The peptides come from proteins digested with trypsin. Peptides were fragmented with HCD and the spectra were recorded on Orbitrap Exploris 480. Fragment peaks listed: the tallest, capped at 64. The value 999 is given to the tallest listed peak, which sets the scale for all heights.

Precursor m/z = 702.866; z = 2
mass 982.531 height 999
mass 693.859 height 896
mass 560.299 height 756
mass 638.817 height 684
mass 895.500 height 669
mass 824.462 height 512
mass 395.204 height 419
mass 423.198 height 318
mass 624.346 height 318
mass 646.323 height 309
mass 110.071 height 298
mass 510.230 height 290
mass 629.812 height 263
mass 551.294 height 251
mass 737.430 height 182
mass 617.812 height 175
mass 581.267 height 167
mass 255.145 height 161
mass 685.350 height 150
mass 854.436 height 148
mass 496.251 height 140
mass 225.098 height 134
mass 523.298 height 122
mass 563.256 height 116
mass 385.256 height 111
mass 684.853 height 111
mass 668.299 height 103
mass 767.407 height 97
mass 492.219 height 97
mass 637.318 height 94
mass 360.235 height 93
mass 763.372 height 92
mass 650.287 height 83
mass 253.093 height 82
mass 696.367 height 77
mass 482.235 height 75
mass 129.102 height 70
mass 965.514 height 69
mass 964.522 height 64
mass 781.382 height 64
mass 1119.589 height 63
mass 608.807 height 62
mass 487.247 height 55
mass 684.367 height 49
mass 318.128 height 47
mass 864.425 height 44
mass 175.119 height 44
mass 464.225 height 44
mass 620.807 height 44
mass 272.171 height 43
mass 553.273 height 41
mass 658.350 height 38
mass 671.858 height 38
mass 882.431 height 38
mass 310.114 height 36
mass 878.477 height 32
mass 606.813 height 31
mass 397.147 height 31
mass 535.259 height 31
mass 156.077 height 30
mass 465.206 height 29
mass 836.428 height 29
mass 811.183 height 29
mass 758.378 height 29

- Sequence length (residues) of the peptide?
  It contains 13 residues.

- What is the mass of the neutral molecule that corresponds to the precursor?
  The neutral mass is 1403.717 Da, from (m/z − 1.00728) × 2.

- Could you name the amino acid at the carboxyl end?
  K, lysine.

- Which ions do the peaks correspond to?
  982.53 is y9 | 693.86 is precursor-18(2+) | 560.30 is y10(2+) | 895.50 is y8 | 824.46 is y7 | 395.20 is a4 | 423.20 is b4 | 624.35 is y5 | 646.32 is y12(2+) | 110.07 is immonium H | 510.23 is b5 | 629.81 is b12(2+) | 551.29 is y10-18(2+) | 737.43 is y6 | 617.81 is y11(2+) | 581.27 is b6 | 854.44 is a9 | 225.10 is int(HS) | 523.30 is y4 | 563.26 is b6-18 | 668.30 is b7 | 492.22 is b5-18 | 637.32 is y12-18(2+) | 360.24 is y3 | 763.37 is b8-18 | 650.29 is b7-18 | 253.09 is int(DH) | 482.24 is a5 | 129.10 is y1-18 | 964.52 is y9-18 | 781.38 is b8 | 1119.59 is y10 | 608.81 is y11-18(2+) | 864.43 is b9-18 | 620.81 is b12-18(2+) | 553.27 is a6 | 882.43 is b9 | 310.11 is int(GDH) | 878.48 is y8-17 | 397.15 is int(GDHS)

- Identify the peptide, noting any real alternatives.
  - LGDHSASITYGRK	high, 99%

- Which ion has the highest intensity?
  The ion at m/z 982.531 is y9, corresponding to the last 9 residues (SASITYGRK), charge 1+.

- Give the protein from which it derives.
  Tryptophan synthase beta chain (trpB, B2UM74), residues 272 to 284.

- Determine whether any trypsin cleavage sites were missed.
  1, on the C-terminal side of R12.

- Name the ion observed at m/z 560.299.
  m/z 560.299 is due to y10(2+), that is, the last 10 residues (HSASITYGRK), charge 2+.